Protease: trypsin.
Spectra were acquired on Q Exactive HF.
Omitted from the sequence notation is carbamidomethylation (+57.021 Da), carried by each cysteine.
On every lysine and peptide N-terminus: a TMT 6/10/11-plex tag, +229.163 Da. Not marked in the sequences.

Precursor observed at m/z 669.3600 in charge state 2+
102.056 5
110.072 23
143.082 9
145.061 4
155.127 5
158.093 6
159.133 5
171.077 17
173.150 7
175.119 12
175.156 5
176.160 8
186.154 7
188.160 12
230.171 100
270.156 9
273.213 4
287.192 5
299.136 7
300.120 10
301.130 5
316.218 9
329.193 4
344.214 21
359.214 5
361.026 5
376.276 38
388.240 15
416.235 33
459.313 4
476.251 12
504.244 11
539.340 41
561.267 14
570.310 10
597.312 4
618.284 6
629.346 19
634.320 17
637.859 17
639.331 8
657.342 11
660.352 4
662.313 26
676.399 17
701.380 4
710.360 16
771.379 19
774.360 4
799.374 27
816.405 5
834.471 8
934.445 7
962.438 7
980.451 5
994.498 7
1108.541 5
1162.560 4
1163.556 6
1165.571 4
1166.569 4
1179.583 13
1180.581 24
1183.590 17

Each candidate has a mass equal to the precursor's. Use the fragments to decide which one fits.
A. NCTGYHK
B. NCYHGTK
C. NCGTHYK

Answer: C
Tally of matched b and y ions: 8 for A, 6 for B and 11 for C.

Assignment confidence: 0.99
Ions assigned: immonium H 110.072, intact tag 230.171, a1 316.218, b1 344.214, y1 376.276, a2 476.251, b2 504.244, y2 539.340, b3 561.267, a4 634.320, precursor-H2O++ 660.352, b4 662.313, y3 676.399, a5 771.379, b5 799.374, y5 834.471, a6 934.445, b6 962.438, y6 994.498